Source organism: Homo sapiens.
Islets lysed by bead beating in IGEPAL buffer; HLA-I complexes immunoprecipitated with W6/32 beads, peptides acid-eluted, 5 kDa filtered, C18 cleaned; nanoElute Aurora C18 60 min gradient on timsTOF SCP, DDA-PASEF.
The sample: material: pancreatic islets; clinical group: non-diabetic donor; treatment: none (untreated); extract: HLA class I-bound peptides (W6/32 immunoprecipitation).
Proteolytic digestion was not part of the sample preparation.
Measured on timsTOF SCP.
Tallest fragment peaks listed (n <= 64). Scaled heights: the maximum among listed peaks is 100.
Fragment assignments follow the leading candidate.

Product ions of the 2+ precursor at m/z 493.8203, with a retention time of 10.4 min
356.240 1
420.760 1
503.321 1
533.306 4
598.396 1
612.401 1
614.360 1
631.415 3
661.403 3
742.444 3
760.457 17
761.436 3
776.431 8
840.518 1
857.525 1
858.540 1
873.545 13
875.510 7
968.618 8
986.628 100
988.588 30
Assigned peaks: [(503.321, "y4"), (631.415, "y5 +K"), (760.457, "y6 +E"), (873.545, "y7 +L"), (612.401, "b5"), (356.240, "b6++ +V"), (840.518, "b7 +E"), (420.760, "b7++"), (742.444, "y6-H2O"), (986.628, "prec")]
Interpretation: ILEKKVEK
Confidence in the match: secure, 99%
Error: +9.0 ppm
Cleavages seen: 7 of 7
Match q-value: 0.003
Residues the ladder does not order: none